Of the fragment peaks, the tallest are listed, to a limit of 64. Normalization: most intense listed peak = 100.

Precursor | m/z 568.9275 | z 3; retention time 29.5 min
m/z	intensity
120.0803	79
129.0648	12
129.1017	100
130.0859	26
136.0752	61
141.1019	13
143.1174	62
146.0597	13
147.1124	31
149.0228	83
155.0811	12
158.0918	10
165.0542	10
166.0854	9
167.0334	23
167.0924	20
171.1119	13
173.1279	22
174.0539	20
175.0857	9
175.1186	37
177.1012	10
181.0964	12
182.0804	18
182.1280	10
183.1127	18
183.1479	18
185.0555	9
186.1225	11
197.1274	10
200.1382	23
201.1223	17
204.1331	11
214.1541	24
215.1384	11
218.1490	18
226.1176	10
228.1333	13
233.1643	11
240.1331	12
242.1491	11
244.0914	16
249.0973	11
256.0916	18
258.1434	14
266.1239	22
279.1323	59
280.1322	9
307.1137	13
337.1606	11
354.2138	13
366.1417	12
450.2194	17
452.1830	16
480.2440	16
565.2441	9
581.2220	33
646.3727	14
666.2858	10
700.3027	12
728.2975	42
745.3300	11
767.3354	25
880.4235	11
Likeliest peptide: [Carbamidomethyl]-AHADEFPLTTDSSEK (medium, 75%); else AH[Carbamidomethyl]ADEFPLTTDSSEK (very low, 10%)
Positional isomers that this scan does not fully resolve.
Precursor neutral mass: 1703.761 Da
What each peak is (top candidate): y1-18 (129.1017); immonium F (120.0803); b6 (728.2975); b5 (581.2220); y1 (147.1124); y1-17 (130.0859); y7 (767.3354); b2 (266.1239); y4 (450.2194); b4 (452.1830); y9-18^2 (480.2440); y2-18 (258.1434); a6 (700.3027); b1 (129.0648); y8 (880.4235); b3 (337.1606); y6 (666.2858); y5 (565.2441)

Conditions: The proteins underwent trypsin digestion. Fragmentation method: HCD.